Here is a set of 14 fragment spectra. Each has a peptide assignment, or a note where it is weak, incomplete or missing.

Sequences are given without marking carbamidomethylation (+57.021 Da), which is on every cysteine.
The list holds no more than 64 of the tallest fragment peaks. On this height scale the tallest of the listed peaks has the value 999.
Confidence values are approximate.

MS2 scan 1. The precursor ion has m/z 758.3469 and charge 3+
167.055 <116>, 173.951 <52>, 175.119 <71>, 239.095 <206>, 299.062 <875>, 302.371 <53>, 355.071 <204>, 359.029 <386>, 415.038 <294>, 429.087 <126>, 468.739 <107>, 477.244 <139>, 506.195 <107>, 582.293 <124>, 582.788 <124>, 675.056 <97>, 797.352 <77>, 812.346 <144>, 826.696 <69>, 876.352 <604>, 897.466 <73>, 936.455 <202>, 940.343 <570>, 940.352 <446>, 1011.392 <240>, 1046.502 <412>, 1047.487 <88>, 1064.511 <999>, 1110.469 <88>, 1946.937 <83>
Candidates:
1. QALSHAEAGAQVVAPSDM[+15.9949]M[+15.9949]DGR [90%]
Elemental formula: C91H149N29O35S2; Calculated monoisotopic mass: 2272.0212 Da; Precursor mass error: -1.0 ppm; Protein: Delta-aminolevulinic acid dehydratase (hemB, Q59643); Neutral mass: 2272.019 Da; Order not shown by the fragments: Q1-A10, P15-G21
Assigned peaks: y1 (175.12), y4-NH3 2+ (239.10), b10 2+ (468.74), y9 2+ (506.20), b12 2+ (582.29), y8-CH4SO (876.35), b10 (936.46), y8 (940.35), y9 (1011.39), b11-H2O (1046.50), b11-NH3 (1047.49), b11 (1064.51), y10 (1110.47)

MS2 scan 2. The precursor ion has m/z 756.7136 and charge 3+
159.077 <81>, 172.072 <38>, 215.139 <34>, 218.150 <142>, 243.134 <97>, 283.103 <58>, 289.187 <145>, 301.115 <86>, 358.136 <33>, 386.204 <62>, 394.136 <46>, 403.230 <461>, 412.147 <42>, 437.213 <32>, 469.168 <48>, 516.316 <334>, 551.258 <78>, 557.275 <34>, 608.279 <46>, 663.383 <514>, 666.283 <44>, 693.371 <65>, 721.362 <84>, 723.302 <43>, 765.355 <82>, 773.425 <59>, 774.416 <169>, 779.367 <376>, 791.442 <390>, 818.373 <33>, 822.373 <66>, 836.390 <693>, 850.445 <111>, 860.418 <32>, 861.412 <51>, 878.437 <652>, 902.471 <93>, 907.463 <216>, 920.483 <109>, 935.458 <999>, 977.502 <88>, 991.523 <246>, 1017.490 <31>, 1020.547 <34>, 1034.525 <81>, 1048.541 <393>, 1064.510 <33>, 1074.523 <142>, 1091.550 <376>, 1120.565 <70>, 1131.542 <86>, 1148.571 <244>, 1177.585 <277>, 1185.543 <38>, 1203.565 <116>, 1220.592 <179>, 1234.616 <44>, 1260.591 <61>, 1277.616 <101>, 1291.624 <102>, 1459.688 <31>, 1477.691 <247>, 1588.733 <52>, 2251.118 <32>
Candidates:
1. FFHKLM[+15.9949]RDEGLVGSDEPFK [90%]
Elemental formula: C103H154N26O30S; Calculated monoisotopic mass: 2267.1045 Da; Precursor mass error: +6.4 ppm; Protein: Leucine--tRNA ligase (leuS, Q9HX33); Neutral mass: 2267.119 Da; Order not shown by the fragments: F1-D8, G13-K19
Assigned peaks: y7 (779.37), y8-H2O (860.42), y8-NH3 (861.41), y8 (878.44), y9 (991.52), y10 (1048.54), b8-NH3 (1074.52), b8 (1091.55), y11 (1177.59), b9-NH3 (1203.57), b9 (1220.59), b10-NH3 (1260.59), b10 (1277.62)

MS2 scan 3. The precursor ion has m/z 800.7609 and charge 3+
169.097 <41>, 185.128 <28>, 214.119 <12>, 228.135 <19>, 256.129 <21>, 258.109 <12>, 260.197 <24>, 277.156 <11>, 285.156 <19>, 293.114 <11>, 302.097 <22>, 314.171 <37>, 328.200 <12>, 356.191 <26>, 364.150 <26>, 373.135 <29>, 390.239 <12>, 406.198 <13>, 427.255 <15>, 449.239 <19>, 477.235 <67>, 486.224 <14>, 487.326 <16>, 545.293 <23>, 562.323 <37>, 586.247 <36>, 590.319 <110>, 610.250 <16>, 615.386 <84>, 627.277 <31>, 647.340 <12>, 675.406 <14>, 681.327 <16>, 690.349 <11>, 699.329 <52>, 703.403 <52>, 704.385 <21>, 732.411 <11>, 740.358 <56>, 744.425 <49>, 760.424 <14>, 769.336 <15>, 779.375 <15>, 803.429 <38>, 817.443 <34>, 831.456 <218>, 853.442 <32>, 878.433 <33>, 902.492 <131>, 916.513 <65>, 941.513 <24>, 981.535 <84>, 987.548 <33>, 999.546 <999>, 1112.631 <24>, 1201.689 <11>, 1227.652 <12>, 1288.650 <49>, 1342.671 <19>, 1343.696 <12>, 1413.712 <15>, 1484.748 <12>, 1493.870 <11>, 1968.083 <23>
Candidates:
1. LAEYLIGGVAADDLPASEGANILK [99%]
Elemental formula: C107H174N26O36; Calculated monoisotopic mass: 2399.2584 Da; Precursor mass error: +1.0 ppm; Protein: Arginine deiminase (arcA, P13981); Neutral mass: 2399.261 Da; Order not shown by the fragments: L1-A2, A11-D12, G19-A20, N21-I22, L23-K24
Assigned peaks: internal-PA (169.10), b2 (185.13), internal-GGV (214.12), internal-NI (228.14), internal-PAS (256.13), internal-AAD (258.11), y2 (260.20), internal-YL (277.16), internal-GGVA (285.16), internal-EY (293.11), internal-ADD (302.10), b3 (314.17), internal-GANI (356.19), internal-AEY (364.15), internal-AADD (373.14), internal-YLI (390.24), internal-EYL (406.20), a4 (449.24), b4 (477.24), y4 (487.33), a5 (562.32), b5 (590.32), y6 (615.39), a6 (675.41), b6 (703.40), y7 (744.43), b7 (760.42), b8 (817.44), y8 (831.46), y9 (902.49), b9 (916.51), y10-H2O (981.54), b10 (987.55), y10 (999.55), y11 (1112.63), y12 (1227.65), b13 (1288.65), y14 (1413.71), y15 (1484.75)

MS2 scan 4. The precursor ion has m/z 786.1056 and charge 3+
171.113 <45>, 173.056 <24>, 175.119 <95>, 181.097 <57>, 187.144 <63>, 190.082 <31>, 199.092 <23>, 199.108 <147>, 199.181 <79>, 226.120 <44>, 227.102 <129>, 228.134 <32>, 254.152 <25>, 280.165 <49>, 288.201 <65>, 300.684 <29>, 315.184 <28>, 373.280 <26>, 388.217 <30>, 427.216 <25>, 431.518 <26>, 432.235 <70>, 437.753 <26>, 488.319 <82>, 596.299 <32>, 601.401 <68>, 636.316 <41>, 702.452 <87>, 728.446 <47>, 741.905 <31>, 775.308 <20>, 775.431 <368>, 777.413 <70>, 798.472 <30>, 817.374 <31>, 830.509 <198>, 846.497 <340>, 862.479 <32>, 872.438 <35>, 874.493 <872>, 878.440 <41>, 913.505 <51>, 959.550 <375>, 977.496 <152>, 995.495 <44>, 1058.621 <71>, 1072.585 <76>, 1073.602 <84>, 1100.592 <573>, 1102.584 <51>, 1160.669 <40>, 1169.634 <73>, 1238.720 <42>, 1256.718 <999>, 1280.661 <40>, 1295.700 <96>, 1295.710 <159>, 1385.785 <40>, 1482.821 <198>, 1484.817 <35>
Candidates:
1. RFQPVFVPEPTVEQTISILR [99%]
Elemental formula: C109H174N28O30; Calculated monoisotopic mass: 2355.2951 Da; Precursor mass error: -0.0 ppm; Neutral mass: 2355.295 Da; Order not shown by the fragments: R1-Q3, P4-F6, P10-T11, S17-I18
Assigned peaks: internal-PT-CO (171.11), y1 (175.12), internal-PT-H2O (181.10), internal-PT (199.11), internal-QP (226.12), internal-PE (227.10), y2 (288.20), b6 2+ (388.22), internal-EPTV (427.22), b3 (432.24), b7 2+ (437.75), y4 (488.32), y5 (601.40), y6 (702.45), y13 2+ (741.91), b6 (775.43), y7 (830.51), a7 (846.50), b7 (874.49), y8 (959.55), y9 (1058.62), b9 (1100.59), y11-H2O (1238.72), y11 (1256.72), b11-H2O (1280.66), y12 (1385.79), y13 (1482.82)

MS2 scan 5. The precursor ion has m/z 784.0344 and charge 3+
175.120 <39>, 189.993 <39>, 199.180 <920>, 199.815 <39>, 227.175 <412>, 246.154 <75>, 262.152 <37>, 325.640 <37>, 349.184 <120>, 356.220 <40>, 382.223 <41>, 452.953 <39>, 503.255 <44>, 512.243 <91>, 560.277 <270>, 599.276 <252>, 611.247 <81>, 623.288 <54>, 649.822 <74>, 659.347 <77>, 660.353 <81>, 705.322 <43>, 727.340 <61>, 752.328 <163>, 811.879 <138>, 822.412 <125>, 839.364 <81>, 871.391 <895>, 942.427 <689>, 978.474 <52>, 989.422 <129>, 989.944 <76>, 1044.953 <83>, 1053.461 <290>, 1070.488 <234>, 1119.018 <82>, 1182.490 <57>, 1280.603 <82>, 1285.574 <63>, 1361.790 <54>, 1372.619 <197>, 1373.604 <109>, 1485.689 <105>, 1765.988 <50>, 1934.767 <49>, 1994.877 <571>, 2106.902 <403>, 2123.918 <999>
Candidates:
1. LLEGEDAHLSSQQASGQSYSSR [99%]
Elemental formula: C96H152N30O39; Calculated monoisotopic mass: 2349.0833 Da; Precursor mass error: -0.8 ppm; Protein: Keratin, type I cytoskeletal 16 (KRT16, P08779); Neutral mass: 2349.081 Da; Order not shown by the fragments: G4-A7, S11-Q12, S15-G16
Assigned peaks: y1 (175.12), a2 (199.18), b2 (227.18), y2 (262.15), y3 (349.18), b3 (356.22), y4 (512.24), y5 (599.28), y6 (727.34), y15 2+ (811.88), y8 (871.39), y9 (942.43), b9 (978.47), y19-NH3 2+ (989.42), y10-NH3 (1053.46), y10 (1070.49), y21 2+ (1119.02), b12 (1280.60), y12 (1285.57), y13 (1372.62), y14 (1485.69), y19 (1994.88), y20-NH3 (2106.90), y20 (2123.92)

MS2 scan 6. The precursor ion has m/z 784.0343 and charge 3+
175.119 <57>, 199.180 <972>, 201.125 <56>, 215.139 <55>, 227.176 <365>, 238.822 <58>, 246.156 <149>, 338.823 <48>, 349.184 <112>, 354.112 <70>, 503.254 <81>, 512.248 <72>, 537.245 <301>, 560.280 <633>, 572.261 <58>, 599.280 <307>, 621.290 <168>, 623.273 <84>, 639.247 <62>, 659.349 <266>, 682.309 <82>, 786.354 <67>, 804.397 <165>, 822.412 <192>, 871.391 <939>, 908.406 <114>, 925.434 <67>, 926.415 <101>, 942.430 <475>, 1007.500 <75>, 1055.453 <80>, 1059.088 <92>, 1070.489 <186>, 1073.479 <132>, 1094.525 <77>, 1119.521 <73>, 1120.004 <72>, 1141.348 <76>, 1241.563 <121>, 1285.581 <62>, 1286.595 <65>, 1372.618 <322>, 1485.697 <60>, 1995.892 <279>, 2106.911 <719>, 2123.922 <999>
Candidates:
1. LLEGEDAHLSSQQASGQSYSSR [99%]
Elemental formula: C96H152N30O39; Calculated monoisotopic mass: 2349.0833 Da; Precursor mass error: -0.9 ppm; Protein: Keratin, type I cytoskeletal 16 (KRT16, P08779); Neutral mass: 2349.081 Da; Order not shown by the fragments: E3-H8, S11-Q12, S15-Q17
Assigned peaks: y1 (175.12), a2 (199.18), internal-LS (201.13), b2 (227.18), y3 (349.18), y4 (512.25), y5 (599.28), y8 (871.39), y9 (942.43), y10 (1070.49), y12 (1285.58), y12 M+1 (1286.60), y13 (1372.62), y14 (1485.70), y20-NH3 (2106.91), y20 (2123.92)

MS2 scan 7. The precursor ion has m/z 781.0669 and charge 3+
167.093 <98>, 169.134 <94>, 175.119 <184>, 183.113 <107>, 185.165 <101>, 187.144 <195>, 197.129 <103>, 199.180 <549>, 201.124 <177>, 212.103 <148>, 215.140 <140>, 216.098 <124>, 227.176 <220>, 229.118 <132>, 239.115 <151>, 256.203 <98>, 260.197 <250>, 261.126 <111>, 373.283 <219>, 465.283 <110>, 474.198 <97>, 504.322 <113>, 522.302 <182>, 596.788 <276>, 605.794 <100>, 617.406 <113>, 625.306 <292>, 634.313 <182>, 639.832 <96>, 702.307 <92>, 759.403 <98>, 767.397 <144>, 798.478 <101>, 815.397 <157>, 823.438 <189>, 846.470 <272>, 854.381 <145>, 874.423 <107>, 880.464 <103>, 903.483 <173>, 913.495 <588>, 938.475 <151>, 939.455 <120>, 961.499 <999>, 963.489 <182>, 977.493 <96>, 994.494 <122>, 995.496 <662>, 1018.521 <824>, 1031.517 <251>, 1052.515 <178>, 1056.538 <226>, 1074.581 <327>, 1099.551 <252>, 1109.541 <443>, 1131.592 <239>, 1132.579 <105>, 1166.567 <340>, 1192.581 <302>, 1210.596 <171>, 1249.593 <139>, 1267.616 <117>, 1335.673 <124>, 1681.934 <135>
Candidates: no confident match
Neutral mass: 2340.179 Da

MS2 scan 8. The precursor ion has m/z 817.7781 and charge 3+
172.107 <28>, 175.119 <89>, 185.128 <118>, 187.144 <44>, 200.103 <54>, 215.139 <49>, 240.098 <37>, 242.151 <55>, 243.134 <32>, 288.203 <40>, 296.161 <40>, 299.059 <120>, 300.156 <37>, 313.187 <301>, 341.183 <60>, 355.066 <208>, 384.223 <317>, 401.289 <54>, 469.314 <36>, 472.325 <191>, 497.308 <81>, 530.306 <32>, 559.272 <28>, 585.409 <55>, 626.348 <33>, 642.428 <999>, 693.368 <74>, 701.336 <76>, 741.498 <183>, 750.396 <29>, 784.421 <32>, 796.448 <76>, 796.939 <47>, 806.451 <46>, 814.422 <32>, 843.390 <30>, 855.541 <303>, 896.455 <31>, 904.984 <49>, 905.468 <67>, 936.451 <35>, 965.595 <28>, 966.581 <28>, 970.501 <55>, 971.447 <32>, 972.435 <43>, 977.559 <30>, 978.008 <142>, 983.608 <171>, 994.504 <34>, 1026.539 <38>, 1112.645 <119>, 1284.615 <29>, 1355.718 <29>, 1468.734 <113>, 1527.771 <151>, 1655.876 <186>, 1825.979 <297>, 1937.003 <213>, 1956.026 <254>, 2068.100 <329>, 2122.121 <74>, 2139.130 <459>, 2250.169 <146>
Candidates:
1. ALQAIEGLKGDNEEQNVGIALLR [99%]
Elemental formula: C105H179N31O36; Calculated monoisotopic mass: 2450.3129 Da; Precursor mass error: -0.2 ppm; Protein: Chaperonin GroEL (groEL, P30718); Neutral mass: 2450.312 Da; Order not shown by the fragments: A1-L2, G7-L8, G10-D11, N12-E13
Assigned peaks: internal-QA-CO (172.11), y1 (175.12), b2 (185.13), internal-QA (200.10), internal-IE-CO (215.14), internal-LQ (242.15), internal-IE (243.13), y2 (288.20), b3-NH3 (296.16), internal-IEG (300.16), b3 (313.19), b4 (384.22), y3 (401.29), a5 (469.31), y4 (472.33), b5 (497.31), y5 (585.41), b6 (626.35), y6 (642.43), y7 (741.50), b8 (796.45), y8 (855.54), b17-H2O 2+ (896.46), y17-NH3 2+ (904.98), b17 2+ (905.47), y9-NH3 (966.58), y18 2+ (978.01), y9 (983.61), y10 (1112.65), y12 (1355.72), b14 (1468.73), y14 (1527.77), y15 (1655.88), y17 (1825.98), y18-H2O (1937.00), y19 (2068.10), y20-NH3 (2122.12), y20 (2139.13), y21-NH3 (2250.17)

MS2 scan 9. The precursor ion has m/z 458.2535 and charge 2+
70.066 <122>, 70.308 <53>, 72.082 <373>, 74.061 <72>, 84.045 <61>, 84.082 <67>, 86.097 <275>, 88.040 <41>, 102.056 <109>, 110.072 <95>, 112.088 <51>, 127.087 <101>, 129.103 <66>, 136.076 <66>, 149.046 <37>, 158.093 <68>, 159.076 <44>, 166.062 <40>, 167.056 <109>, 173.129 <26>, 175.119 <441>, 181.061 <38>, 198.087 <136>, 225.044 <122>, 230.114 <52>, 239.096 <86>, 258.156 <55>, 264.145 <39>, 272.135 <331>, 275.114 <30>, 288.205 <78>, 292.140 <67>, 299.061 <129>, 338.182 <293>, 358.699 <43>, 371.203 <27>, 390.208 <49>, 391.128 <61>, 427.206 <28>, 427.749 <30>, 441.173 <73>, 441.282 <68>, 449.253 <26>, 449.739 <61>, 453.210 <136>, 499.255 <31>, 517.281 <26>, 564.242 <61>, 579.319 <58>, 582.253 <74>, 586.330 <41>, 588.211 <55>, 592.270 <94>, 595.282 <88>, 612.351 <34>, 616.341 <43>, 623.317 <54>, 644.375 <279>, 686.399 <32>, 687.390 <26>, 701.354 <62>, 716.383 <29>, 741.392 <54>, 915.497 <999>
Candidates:
1. RDVQELR [55%]
Neutral mass: 914.492 Da
Assigned peaks: imm. V (72.08), imm. E-H2O (84.05), imm. L/I (86.10), imm. D (88.04), imm. E (102.06), imm. R-NH3 (112.09), y1-NH3 (158.09), y1 (175.12), b2 (272.14), y2 (288.21), b3 (371.20), p-H2O 2+ (449.25), p-NH3 2+ (449.74), b4 (499.26), y5 (644.38), b6 (741.39), p (915.50)

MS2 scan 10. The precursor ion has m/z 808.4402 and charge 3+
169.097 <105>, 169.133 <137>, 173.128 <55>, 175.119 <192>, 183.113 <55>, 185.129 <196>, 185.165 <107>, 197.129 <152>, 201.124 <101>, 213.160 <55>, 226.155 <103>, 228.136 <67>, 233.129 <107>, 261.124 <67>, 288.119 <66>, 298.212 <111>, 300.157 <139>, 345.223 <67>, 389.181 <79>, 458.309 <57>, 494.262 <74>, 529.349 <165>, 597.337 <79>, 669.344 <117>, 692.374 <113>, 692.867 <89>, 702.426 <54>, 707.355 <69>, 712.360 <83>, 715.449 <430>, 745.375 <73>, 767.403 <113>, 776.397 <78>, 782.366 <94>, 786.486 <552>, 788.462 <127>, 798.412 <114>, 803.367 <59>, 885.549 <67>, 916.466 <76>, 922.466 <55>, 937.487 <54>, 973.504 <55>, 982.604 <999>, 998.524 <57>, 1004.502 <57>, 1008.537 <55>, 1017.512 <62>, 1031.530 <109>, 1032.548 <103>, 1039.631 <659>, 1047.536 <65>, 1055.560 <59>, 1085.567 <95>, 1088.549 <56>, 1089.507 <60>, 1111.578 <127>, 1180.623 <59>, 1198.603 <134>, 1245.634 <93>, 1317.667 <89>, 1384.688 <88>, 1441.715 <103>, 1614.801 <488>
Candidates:
1. LSEAPKPYPAGSWGPVASVALVAR [99%]
Elemental formula: C112H175N29O31; Calculated monoisotopic mass: 2422.3009 Da; Precursor mass error: -0.9 ppm; Protein: Glucose-6-phosphate 1-dehydrogenase (zwf, O68282); Neutral mass: 2422.299 Da; Order not shown by the fragments: L1-S2, E3-G11, S18-V19, V22-A23
Assigned peaks: internal-AP (169.10), internal-PV-CO (169.13), a2 (173.13), y1 (175.12), b2-H2O (183.11), internal-AL (185.13), internal-LV-CO (185.17), internal-PV (197.13), b2 (201.12), internal-LV (213.16), internal-PK (226.16), internal-PY-CO (233.13), internal-PY (261.12), internal-SEA (288.12), y3 (345.22), internal-YPAG (389.18), y4 (458.31), y5 (529.35), b14-H2O 2+ (712.36), y7 (715.45), y8 (786.49), y9 (885.55), y10 (982.60), b21-NH3 2+ (1031.53), y11 (1039.63), b11 (1111.58), b12 (1198.60), b13 (1384.69), b14 (1441.72)

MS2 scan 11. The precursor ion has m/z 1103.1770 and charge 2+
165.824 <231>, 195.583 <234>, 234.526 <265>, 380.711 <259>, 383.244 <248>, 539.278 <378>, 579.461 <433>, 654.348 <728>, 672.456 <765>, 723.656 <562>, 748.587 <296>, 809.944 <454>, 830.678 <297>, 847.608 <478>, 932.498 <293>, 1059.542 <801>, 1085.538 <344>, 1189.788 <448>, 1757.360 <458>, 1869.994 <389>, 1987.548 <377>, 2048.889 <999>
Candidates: no reliable match
Neutral mass: 2204.339 Da

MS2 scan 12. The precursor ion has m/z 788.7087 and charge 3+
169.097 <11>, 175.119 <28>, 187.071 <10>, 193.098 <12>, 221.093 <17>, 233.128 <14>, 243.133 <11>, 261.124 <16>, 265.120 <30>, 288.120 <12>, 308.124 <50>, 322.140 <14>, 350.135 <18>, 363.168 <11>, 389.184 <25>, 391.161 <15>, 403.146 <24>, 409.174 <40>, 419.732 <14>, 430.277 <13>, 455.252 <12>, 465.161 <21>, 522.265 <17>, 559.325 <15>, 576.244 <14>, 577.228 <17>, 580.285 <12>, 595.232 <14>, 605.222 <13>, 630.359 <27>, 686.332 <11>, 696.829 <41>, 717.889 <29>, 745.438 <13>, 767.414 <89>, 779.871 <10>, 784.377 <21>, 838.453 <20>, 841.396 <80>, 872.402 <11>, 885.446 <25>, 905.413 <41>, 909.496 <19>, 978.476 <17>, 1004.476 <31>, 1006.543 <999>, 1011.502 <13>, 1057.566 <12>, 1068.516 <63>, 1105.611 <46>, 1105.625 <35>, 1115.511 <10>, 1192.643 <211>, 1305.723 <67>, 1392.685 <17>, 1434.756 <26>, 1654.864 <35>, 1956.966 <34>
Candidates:
1. SGYTGEDGYEISVPAAHAEALAR [99%]
Elemental formula: C102H154N28O37; Calculated monoisotopic mass: 2363.1030 Da; Precursor mass error: +0.6 ppm; Protein: aminomethyltransferase (gcvT2, Q9I140); Neutral mass: 2363.104 Da; Order not shown by the fragments: S1-Y3, G5-E6, G8-Y9, A20-A22
Assigned peaks: internal-PA (169.10), y1 (175.12), internal-GE (187.07), internal-GY-CO (193.10), internal-GY (221.09), internal-EI (243.13), internal-YT (265.12), internal-TGE (288.12), b3 (308.12), internal-GYT (322.14), internal-GYE (350.14), b4-H2O (391.16), internal-TGED (403.15), b4 (409.17), y8 2+ (419.73), y4 (430.28), y9 2+ (455.25), internal-EDGY (465.16), y5 (559.33), b6-H2O (577.23), b6 (595.23), y6 (630.36), y20 3+ (686.33), y14 2+ (717.89), y7 (767.41), y8 (838.45), y17 2+ (885.45), y9 (909.50), y19 2+ (978.48), y10 (1006.54), y11 (1105.61), y12 (1192.64), y13 (1305.72), y14 (1434.76), y16 (1654.86)

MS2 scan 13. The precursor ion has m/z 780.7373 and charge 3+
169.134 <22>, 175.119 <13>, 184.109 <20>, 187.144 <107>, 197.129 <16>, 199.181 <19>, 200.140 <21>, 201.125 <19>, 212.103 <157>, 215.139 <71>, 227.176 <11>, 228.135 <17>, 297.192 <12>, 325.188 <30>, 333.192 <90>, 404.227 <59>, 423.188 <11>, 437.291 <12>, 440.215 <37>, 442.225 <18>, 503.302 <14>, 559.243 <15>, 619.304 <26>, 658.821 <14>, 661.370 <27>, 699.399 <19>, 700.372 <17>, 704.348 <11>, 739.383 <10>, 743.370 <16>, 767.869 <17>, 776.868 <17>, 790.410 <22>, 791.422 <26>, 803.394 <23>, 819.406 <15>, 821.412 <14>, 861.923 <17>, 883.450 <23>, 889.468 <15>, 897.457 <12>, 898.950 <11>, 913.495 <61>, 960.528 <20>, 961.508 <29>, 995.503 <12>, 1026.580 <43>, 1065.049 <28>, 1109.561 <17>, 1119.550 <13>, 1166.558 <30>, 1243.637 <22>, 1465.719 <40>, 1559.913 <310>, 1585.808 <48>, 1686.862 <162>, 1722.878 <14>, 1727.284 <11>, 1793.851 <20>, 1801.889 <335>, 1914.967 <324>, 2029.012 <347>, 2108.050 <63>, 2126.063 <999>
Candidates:
1. LTPNLDTWRPADAVESAVAWK [99%]
Elemental formula: C106H162N28O32; Calculated monoisotopic mass: 2339.1910 Da; Precursor mass error: -0.4 ppm; Neutral mass: 2339.190 Da; Order not shown by the fragments: L1-T2, P10-D12, S16-A17, W20-K21
Assigned peaks: internal-PN-CO (184.11), a2 (187.14), b2-H2O (197.13), internal-NL-CO (200.14), internal-PN (212.10), b2 (215.14), internal-NL (228.14), internal-PNL (325.19), y2 (333.19), y3 (404.23), internal-PNLD (440.22), y4 (503.30), y6 (661.37), y13 2+ (700.37), y7 (790.41), y8 (889.47), y9 (960.53), b19-H2O 2+ (995.50), y12 (1243.64), y14 (1585.81), y15 (1686.86), y16 (1801.89), y17 (1914.97), y18 (2029.01), y19-H2O (2108.05), y19 (2126.06)

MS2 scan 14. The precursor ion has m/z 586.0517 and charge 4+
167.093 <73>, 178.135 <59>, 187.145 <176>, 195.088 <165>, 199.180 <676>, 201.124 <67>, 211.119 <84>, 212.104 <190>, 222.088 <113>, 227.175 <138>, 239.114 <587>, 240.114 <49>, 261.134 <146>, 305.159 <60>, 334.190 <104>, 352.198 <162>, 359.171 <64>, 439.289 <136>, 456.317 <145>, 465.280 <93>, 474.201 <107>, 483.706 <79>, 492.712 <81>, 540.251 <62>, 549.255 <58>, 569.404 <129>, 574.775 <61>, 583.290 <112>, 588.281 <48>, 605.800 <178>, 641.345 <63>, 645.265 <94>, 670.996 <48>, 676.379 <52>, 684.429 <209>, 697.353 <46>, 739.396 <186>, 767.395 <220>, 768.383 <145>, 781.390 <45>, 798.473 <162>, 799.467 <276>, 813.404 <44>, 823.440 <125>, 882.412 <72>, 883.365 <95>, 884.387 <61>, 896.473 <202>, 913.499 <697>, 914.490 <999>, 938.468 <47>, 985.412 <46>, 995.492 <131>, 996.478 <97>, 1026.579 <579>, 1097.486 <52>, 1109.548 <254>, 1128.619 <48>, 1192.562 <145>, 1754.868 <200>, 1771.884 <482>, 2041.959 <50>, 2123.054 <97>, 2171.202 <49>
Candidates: unknown
Neutral mass: 2340.178 Da

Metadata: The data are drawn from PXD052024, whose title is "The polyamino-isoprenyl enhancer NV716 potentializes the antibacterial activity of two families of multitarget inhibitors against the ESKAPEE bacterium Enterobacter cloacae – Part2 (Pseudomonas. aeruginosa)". Organism of origin: Pseudomonas aeruginosa BWHPSA046. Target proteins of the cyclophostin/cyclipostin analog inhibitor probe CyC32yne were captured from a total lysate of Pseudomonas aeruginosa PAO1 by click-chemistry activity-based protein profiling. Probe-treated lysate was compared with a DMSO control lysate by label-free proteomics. Digest: trypsin. Instrument: Q Exactive Plus. These are deconvoluted peaks, so an ion of higher charge, the precursor included, can appear at its 1+ m/z.